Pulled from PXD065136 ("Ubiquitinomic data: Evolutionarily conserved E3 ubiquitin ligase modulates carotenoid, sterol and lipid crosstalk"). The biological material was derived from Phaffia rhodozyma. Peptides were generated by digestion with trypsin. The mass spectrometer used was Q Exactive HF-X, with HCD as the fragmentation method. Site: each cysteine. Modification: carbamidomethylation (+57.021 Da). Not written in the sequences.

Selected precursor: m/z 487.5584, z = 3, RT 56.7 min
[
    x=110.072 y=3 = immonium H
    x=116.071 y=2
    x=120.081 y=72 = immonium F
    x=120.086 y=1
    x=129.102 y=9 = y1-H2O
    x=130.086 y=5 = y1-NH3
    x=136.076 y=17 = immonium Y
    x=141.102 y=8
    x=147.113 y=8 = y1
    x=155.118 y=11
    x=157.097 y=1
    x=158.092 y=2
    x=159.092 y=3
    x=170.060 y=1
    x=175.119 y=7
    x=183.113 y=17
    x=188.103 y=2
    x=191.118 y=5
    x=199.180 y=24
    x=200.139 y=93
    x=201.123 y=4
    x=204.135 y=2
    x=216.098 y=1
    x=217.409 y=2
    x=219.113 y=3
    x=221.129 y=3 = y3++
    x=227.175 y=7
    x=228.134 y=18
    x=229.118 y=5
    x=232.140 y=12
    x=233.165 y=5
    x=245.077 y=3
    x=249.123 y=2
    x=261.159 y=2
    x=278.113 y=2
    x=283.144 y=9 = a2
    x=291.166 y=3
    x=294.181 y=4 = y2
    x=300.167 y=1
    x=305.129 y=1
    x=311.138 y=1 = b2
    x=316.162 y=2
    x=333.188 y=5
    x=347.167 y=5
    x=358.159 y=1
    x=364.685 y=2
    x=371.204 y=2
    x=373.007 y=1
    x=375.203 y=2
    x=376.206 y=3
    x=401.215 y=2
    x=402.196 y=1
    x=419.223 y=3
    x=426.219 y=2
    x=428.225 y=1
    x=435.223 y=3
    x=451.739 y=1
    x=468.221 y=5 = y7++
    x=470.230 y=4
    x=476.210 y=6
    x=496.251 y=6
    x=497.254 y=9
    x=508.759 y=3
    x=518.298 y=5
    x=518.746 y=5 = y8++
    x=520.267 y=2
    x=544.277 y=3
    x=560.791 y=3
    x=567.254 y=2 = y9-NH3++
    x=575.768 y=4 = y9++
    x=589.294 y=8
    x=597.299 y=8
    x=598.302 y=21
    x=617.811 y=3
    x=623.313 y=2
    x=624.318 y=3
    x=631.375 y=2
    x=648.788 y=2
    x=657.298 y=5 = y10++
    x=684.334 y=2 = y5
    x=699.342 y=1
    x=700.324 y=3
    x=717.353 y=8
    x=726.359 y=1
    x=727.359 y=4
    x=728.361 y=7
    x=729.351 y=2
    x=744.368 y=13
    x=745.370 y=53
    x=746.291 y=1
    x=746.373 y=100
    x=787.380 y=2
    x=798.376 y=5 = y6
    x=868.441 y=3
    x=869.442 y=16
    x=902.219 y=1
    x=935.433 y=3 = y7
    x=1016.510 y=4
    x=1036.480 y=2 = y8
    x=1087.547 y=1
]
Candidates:
* FYNTHNENFFK (0.99)
PTMs: none
Chemical formula: C69H89N17O19
Calculated monoisotopic mass: 1459.6521 Da
Precursor error: +0.9 ppm
Bonds covered: 9 of 10
Protein match: Predicted methyltransferase (A0A0F7SMH5)
Species: Phaffia rhodozyma
Precursor neutral mass: 1459.653 Da
Looks chimeric with: NIFTYGTR (2+, m/z 486.25): y1 175.119, b2 228.134, y3 333.188, b3 375.203, y4 496.251, y5 597.299, y6 744.368